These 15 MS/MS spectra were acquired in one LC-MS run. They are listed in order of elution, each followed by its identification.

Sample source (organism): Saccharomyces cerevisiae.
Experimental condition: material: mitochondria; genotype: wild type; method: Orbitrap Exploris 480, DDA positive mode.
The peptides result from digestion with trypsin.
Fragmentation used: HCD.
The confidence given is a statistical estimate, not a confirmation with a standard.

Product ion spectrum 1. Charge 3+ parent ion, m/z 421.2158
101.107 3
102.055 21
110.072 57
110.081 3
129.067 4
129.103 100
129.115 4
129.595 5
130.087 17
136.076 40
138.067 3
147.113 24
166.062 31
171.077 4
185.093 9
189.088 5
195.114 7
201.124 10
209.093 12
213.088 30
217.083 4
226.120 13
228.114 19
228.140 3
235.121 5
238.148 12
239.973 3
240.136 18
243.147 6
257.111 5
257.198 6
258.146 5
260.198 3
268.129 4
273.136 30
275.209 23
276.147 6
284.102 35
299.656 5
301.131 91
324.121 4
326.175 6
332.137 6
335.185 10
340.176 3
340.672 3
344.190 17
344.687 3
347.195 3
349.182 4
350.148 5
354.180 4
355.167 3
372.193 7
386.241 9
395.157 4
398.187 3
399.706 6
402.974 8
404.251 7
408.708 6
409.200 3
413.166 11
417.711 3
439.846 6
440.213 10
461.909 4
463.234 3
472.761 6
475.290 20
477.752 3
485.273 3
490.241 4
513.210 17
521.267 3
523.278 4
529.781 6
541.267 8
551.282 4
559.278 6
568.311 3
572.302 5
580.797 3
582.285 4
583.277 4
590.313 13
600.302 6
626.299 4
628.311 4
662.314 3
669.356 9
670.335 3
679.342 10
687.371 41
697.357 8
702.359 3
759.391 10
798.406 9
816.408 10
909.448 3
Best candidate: TDGTKGPSEEIK 90%
Modifications: none
Peak annotations: 101.107 is imm(K), 102.055 is imm(E), 129.103 is y_1-H2O, 130.087 is y_1-NH3, 147.113 is y_1, 189.088 is a_2, 217.083 is b_2, 260.198 is y_2, 523.278 is y_10++, 580.797 is y_11++, 759.391 is y_7
Probable second peptide in the scan: YHPDINKEPDAEKK (4+, m/z 421.72): 275.209 is y_2, 301.131 is b_2, 398.187 is b_3, 404.251 is y_3, 475.290 is y_4, 513.210 is b_4, 590.313 is y_5, 626.299 is b_5, 687.371 is y_6, 816.408 is y_7

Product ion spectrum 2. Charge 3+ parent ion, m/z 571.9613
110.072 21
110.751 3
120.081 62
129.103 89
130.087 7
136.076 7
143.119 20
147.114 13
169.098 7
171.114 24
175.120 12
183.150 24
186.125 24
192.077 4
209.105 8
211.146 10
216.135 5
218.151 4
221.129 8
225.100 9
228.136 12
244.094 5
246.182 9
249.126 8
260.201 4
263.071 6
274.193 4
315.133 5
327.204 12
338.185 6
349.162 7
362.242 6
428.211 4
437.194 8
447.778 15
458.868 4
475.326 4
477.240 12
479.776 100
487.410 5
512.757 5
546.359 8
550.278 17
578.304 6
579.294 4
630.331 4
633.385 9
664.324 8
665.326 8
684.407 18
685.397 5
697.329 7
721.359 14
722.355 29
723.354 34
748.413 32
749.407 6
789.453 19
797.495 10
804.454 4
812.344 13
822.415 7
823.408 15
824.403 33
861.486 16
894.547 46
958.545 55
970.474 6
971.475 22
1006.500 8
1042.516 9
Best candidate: AHNNIM[Oxidation]DINEAISKK 90%
Modifications: oxidation on M6
Peak annotations: 110.072 is imm(H), 129.103 is y_1-H2O, 130.087 is y_1-NH3, 147.114 is y_1, 209.105 is b_2, 349.162 is b_6++, 362.242 is y_3, 437.194 is b_4, 475.326 is y_4, 546.359 is y_5, 550.278 is b_5, 789.453 is y_7, 812.344 is b_7

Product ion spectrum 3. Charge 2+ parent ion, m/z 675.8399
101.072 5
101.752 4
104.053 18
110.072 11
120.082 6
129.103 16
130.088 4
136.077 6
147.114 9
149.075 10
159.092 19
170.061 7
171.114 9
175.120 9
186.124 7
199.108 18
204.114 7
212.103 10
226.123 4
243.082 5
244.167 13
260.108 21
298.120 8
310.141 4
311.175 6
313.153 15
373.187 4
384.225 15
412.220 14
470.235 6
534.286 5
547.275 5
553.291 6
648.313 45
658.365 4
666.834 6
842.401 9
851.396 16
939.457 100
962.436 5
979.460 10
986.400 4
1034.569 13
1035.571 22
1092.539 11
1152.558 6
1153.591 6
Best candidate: TPNVPSGTSFSTR 90%
Modifications: none
Peak annotations: 120.082 is imm(F), 171.114 is a_2, 175.120 is y_1, 199.108 is b_2, 311.175 is internal PNV, 313.153 is b_3, 384.225 is a_4, 412.220 is b_4, 470.235 is y_9++, 666.834 is prec-H2O++, 842.401 is y_8, 939.457 is y_9, 1152.558 is y_11

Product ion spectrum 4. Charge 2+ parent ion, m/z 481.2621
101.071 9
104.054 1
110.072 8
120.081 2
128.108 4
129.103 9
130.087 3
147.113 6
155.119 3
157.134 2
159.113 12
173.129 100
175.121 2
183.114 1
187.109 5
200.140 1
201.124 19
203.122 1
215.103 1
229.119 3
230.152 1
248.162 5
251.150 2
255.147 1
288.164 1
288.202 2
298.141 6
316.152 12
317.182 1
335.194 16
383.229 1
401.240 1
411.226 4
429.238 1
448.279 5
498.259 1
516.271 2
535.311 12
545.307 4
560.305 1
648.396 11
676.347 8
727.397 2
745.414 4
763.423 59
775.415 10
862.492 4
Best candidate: SVVMQELR 90%
Modifications: none
Peak annotations: 101.071 is imm(Q), 104.054 is imm(M), 159.113 is a_2, 175.121 is y_1, 187.109 is b_2, 288.202 is y_2, 545.307 is y_4, 676.347 is y_5, 775.415 is y_6

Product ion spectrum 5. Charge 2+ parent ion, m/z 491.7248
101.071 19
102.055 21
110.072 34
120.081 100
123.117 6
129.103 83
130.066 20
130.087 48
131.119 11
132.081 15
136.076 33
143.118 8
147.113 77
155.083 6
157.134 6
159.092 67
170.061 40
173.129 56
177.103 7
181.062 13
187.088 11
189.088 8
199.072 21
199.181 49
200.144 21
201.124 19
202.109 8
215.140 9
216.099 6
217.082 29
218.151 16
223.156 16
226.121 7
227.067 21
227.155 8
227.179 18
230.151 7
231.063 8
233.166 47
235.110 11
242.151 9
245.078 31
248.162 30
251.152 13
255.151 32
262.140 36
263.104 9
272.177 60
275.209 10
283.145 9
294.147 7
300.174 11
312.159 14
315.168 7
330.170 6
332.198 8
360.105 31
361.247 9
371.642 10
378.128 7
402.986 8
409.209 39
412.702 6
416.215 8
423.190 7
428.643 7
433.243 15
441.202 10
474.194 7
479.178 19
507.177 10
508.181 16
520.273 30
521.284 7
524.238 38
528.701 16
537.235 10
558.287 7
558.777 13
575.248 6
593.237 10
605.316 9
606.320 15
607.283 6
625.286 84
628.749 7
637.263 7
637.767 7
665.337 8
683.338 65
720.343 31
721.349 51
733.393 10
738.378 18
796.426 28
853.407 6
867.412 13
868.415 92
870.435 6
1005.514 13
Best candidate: EDITDFDK 99%
Modifications: none
Peak annotations: 102.055 is a_1, 120.081 is imm(F), 129.103 is y_1-H2O, 130.087 is y_1-NH3, 147.113 is y_1, 217.082 is a_2, 227.067 is b_2-H2O, 245.078 is b_2, 262.140 is y_2, 330.170 is a_3, 409.209 is y_3, 441.202 is b_4-H2O, 479.178 is internal TDFD, 524.238 is y_4, 625.286 is y_5, 721.349 is y_6-NH3
Probable second peptide in the scan: WLYSTNAK (2+, m/z 491.75): 218.151 is y_2, 300.174 is b_2, 433.243 is y_4, 520.273 is y_5, 683.338 is y_6, 796.426 is y_7

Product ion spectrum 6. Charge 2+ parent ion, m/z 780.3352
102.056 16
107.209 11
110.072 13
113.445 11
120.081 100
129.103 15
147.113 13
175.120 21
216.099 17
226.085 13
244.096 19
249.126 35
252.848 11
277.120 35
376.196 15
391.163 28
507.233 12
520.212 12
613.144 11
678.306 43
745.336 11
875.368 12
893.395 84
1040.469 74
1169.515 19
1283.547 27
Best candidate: FENEFNTGNMSNR 99%
Modifications: none
Peak annotations: 102.056 is imm(E), 120.081 is imm(F), 175.120 is y_1, 216.099 is internal NT, 226.085 is internal EN-H2O, 244.096 is internal EN, 249.126 is a_2, 277.120 is b_2, 376.196 is y_3, 391.163 is b_3, 507.233 is y_4, 520.212 is b_4, 678.306 is y_6, 893.395 is y_8, 1040.469 is y_9, 1169.515 is y_10, 1283.547 is y_11

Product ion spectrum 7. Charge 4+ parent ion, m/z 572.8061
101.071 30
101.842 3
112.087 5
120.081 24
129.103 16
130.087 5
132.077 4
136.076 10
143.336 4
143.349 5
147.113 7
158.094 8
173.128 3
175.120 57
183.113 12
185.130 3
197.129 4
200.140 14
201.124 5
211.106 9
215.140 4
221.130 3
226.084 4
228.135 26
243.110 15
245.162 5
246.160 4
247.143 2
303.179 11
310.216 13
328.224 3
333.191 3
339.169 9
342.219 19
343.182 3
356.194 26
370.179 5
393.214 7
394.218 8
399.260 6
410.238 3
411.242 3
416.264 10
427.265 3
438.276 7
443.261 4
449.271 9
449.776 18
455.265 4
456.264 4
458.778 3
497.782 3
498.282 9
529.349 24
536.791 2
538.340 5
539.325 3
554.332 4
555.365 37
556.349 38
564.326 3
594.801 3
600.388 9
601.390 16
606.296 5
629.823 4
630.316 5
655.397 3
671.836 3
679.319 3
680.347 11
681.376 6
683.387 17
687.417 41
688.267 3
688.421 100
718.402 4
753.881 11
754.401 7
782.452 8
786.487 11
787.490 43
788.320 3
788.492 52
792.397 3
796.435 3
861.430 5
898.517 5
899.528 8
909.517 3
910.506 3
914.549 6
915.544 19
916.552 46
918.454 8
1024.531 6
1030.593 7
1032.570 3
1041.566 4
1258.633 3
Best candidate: ARPITSGVFTADYLDKDKYK 90%
Modifications: none
Peak annotations: 112.087 is imm(R-NH3), 120.081 is imm(F), 129.103 is y_1-H2O, 130.087 is y_1-NH3, 136.076 is imm(Y), 147.113 is y_1, 333.191 is b_7-H2O++, 456.264 is b_9-H2O++, 536.791 is y_8++, 539.325 is b_5, 629.823 is y_10++, 671.836 is y_11-NH3++, 680.347 is y_11++, 683.387 is b_7, 753.881 is y_12++, 782.452 is b_8, 796.435 is y_6, 909.517 is y_7, 1258.633 is y_10

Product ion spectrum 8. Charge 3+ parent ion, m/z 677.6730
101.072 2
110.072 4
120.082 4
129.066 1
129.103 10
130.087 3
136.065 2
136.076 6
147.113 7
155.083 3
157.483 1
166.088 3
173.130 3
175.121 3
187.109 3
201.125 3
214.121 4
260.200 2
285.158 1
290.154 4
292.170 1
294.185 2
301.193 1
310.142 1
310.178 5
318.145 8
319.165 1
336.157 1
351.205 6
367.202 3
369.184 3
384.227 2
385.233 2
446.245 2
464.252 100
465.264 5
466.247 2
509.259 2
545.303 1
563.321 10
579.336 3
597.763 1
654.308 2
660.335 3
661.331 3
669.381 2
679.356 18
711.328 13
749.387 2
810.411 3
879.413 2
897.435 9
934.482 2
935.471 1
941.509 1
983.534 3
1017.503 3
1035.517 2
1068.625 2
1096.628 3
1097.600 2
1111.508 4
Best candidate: KLQESYGQTVSVGGMGFSR 90%
Modifications: none
Peak annotations: 101.072 is imm(Q), 120.082 is imm(F), 136.076 is imm(Y), 175.121 is y_1, 466.247 is y_4, 509.259 is b_9-H2O++, 654.308 is y_6, 711.328 is y_7, 749.387 is b_6, 810.411 is y_8, 879.413 is y_9-H2O, 897.435 is y_9, 934.482 is b_8, 1017.503 is b_9-H2O, 1035.517 is b_9

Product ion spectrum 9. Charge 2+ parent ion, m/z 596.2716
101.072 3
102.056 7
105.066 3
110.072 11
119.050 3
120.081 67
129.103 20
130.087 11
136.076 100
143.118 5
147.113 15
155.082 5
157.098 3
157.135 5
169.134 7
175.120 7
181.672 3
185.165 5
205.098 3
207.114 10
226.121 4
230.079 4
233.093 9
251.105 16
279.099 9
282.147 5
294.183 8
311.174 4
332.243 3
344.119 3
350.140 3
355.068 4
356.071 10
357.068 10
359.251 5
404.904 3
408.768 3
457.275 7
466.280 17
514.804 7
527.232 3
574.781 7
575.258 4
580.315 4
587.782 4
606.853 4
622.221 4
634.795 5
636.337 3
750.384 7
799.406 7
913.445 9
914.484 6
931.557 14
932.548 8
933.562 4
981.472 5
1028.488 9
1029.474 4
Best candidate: YDYNDNIFK 99%
Modifications: none
Peak annotations: 120.081 is imm(F), 129.103 is y_1-H2O, 130.087 is y_1-NH3, 136.076 is imm(Y), 147.113 is y_1, 230.079 is internal ND, 251.105 is a_2, 279.099 is b_2, 294.183 is y_2, 636.337 is y_5, 750.384 is y_6, 913.445 is y_7

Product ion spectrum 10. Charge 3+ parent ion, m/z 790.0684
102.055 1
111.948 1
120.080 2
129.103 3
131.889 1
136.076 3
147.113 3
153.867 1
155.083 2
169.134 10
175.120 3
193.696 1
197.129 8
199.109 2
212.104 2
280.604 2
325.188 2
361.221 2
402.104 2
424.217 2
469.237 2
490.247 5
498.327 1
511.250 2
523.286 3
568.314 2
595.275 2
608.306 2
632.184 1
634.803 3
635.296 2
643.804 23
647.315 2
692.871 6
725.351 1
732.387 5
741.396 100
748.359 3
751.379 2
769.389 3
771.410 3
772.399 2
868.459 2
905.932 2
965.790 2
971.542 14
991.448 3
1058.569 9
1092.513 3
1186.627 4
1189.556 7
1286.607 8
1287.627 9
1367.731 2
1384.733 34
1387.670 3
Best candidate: QATPNLSGVITPPTNETGNDSVR 99%
Modifications: none
Peak annotations: 102.055 is imm(E), 175.120 is y_1, 325.188 is internal PNL, 361.221 is y_3, 568.314 is internal PNLSGV, 595.275 is y_11++, 608.306 is b_6-NH3, 634.803 is y_12-H2O++, 635.296 is y_12-NH3++, 643.804 is y_12++, 647.315 is y_6, 741.396 is a_8, 748.359 is y_7, 751.379 is b_8-H2O, 769.389 is b_8, 868.459 is b_9, 991.448 is y_9, 1092.513 is y_10, 1189.556 is y_11, 1286.607 is y_12, 1387.670 is y_13
Probable second peptide in the scan: VPPTQSPALSIPMSR (2+, m/z 790.93): 197.129 is b_2, 490.247 is y_4, 971.542 is y_9, 1058.569 is y_10, 1186.627 is y_11, 1384.733 is y_13

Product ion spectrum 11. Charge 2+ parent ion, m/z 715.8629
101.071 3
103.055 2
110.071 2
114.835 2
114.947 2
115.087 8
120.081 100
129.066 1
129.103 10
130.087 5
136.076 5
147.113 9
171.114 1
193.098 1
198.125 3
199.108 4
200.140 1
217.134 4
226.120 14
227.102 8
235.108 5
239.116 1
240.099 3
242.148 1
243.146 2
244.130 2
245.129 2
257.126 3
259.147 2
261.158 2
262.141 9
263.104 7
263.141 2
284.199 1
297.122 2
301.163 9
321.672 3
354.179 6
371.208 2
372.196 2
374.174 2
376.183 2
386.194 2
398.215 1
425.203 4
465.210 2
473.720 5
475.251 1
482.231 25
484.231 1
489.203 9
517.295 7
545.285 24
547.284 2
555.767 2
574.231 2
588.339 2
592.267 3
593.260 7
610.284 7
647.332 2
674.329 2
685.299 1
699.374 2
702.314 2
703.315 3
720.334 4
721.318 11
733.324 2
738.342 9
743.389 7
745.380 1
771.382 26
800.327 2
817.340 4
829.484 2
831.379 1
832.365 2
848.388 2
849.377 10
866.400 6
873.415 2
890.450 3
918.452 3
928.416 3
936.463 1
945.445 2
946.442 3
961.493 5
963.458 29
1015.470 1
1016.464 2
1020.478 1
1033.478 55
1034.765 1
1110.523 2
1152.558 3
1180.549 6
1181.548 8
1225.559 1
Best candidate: DSNGDIIQLVDNK 90%
Modifications: none
Peak annotations: 101.071 is imm(Q), 129.103 is y_1-H2O, 130.087 is y_1-NH3, 147.113 is y_1, 243.146 is y_2-H2O, 244.130 is y_2-NH3, 261.158 is y_2, 376.183 is y_3, 475.251 is y_4, 588.339 is y_5, 699.374 is y_6-NH3, 829.484 is y_7, 1152.558 is b_11-H2O
Probable second peptide in the scan: SGRPFPEFDFPQQQGYDK (3+, m/z 715.00): 262.141 is y_2, 301.163 is b_3, 398.215 is b_4, 425.203 is y_3, 545.285 is b_5, 610.284 is y_5, 738.342 is y_6, 771.382 is b_7, 866.400 is y_7, 918.452 is b_8, 963.458 is y_8, 1033.478 is b_9, 1110.523 is y_9, 1180.549 is b_10, 1225.559 is y_10

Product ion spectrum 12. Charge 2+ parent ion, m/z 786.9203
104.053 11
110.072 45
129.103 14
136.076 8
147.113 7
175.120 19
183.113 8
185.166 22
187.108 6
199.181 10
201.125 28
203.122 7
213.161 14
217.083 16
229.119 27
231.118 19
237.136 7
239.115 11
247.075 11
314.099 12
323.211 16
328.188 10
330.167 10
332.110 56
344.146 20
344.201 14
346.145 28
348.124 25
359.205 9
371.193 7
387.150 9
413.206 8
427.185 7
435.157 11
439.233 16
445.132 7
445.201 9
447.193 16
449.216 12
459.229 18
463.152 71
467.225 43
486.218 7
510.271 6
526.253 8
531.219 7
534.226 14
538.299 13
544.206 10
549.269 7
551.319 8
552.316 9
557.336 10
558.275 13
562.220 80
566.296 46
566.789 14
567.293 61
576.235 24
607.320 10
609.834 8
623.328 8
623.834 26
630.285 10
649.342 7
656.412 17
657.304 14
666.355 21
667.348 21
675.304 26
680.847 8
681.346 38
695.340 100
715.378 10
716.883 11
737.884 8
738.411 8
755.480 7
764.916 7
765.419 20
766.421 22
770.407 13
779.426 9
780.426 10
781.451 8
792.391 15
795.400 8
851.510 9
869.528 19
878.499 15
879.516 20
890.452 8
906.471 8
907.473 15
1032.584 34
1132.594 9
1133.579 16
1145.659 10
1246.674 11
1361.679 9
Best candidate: VLTHEDVLNEYLK 90%
Modifications: none
Peak annotations: 110.072 is imm(H), 129.103 is y_1-H2O, 136.076 is imm(Y), 147.113 is y_1, 185.166 is a_2, 213.161 is b_2, 566.789 is b_10-H2O++, 666.355 is y_5, 680.847 is y_11++, 695.340 is b_6, 779.426 is y_6, 878.499 is y_7, 907.473 is b_8

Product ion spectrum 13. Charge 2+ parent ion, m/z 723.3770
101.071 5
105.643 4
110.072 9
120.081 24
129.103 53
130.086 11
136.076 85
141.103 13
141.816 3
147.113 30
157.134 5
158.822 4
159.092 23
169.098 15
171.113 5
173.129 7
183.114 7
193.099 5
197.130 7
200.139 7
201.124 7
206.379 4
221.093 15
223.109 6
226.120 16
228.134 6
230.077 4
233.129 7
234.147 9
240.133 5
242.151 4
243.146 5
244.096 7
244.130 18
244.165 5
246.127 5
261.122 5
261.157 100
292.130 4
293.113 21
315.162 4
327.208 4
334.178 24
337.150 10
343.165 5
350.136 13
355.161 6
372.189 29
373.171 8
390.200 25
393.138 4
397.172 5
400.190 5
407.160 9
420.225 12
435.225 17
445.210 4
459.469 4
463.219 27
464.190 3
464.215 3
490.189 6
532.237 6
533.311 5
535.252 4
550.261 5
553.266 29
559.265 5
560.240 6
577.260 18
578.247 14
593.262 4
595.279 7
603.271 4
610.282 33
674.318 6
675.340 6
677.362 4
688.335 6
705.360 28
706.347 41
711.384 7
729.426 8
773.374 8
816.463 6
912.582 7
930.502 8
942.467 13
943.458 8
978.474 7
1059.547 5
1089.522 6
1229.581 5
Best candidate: LSWENSPVIWSK 90%
Modifications: none
Peak annotations: 129.103 is y_1-H2O, 130.086 is y_1-NH3, 147.113 is y_1, 159.092 is imm(W), 173.129 is a_2, 183.114 is b_2-H2O, 201.124 is b_2, 234.147 is y_2, 420.225 is y_3, 533.311 is y_4, 729.426 is y_6, 816.463 is y_7, 930.502 is y_8, 1059.547 is y_9

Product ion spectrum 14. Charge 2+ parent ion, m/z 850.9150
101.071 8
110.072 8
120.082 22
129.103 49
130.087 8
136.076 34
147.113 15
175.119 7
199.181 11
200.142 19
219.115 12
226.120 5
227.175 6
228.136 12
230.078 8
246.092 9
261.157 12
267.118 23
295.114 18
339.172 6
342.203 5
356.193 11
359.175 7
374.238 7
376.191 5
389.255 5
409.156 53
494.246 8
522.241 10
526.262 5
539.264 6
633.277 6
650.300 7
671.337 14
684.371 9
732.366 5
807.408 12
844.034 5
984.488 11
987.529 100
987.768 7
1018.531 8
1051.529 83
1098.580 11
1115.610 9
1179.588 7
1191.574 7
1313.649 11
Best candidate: YMNLQPFGTDVM[Oxidation]LR 90%
Modifications: oxidation on M12
Peak annotations: 101.071 is imm(Q), 120.082 is imm(F), 136.076 is imm(Y), 175.119 is y_1, 200.142 is internal NL-CO, 226.120 is internal QP, 228.136 is internal NL, 246.092 is internal MN, 267.118 is a_2, 295.114 is b_2, 356.193 is internal NLQ, 359.175 is internal MNL, 409.156 is b_3, 494.246 is a_4, 522.241 is b_4, 633.277 is b_5-NH3, 650.300 is b_5, 807.408 is y_7, 987.529 is y_9-CH4SO, 1051.529 is y_9, 1179.588 is y_10

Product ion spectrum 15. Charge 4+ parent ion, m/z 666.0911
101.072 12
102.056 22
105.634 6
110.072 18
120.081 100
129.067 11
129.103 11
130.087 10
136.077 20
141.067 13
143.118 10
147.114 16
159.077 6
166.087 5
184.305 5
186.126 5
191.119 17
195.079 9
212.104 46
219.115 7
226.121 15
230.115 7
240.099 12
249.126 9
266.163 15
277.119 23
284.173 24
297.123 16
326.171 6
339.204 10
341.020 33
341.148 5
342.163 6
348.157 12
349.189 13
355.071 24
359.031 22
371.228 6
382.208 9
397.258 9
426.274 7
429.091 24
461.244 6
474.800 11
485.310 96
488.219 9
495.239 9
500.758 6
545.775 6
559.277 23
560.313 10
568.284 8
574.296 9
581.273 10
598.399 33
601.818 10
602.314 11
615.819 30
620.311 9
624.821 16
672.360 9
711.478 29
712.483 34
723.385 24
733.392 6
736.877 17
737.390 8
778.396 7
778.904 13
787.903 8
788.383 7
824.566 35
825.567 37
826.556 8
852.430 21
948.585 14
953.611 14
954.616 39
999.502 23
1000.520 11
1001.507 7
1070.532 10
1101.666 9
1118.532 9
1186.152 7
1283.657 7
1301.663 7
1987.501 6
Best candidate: QQGLQLSHDQIIETAFEYYIHK 90%
Modifications: none
Peak annotations: 101.072 is a_1, 102.056 is imm(E), 110.072 is imm(H), 120.081 is imm(F), 129.103 is y_1-H2O, 130.087 is y_1-NH3, 136.077 is imm(Y), 147.114 is y_1, 240.099 is b_2-NH3, 266.163 is y_2-H2O, 284.173 is y_2, 297.123 is b_3-NH3, 348.157 is internal AFE, 397.258 is y_3, 495.239 is b_9-H2O++, 559.277 is b_10-H2O++, 560.313 is y_4, 568.284 is b_10++, 615.819 is b_11-H2O++, 624.821 is b_11++, 672.360 is b_12-H2O++, 723.385 is y_5, 736.877 is b_13-H2O++, 737.390 is b_7-H2O, 787.903 is b_14-NH3++, 852.430 is y_6, 999.502 is y_7, 1070.532 is y_8, 1118.532 is b_10-NH3